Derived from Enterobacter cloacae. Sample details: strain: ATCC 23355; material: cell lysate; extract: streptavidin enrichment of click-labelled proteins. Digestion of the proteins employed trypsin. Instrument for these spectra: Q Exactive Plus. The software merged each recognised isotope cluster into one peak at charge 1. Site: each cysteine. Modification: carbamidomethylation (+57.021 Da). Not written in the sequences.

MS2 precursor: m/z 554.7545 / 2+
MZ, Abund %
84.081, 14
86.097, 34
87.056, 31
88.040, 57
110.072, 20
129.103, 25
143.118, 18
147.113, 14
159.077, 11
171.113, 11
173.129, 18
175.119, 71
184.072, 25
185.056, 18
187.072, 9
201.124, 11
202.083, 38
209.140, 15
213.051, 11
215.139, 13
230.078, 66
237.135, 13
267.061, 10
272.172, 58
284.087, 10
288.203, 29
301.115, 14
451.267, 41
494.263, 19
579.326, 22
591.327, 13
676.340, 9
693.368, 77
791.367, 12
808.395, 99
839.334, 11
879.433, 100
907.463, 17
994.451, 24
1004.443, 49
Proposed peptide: NDADNQYIR (confidence 0.99)
Mods: none | Formula: C45H69N15O18 | Theoretical neutral mass: 1107.4945 Da | Precursor mass error: -0.0 ppm | Bonds covered: 8 of 8 | Observed mass: 1107.494 Da | Residues the ladder does not order: none
Fragment annotation:
175.119 y1
288.203 y2
451.267 y3
579.326 y4
693.368 y5
808.395 y6
879.433 y7
994.451 y8
230.078 b2
301.115 b3
676.340 y5-NH3
791.367 y6-NH3
213.051 b2-NH3
284.087 b3-NH3
87.056 a1
202.083 a2
159.077 int. DA-CO
187.072 int. DA
86.097 Imm-L/I
88.040 Imm-D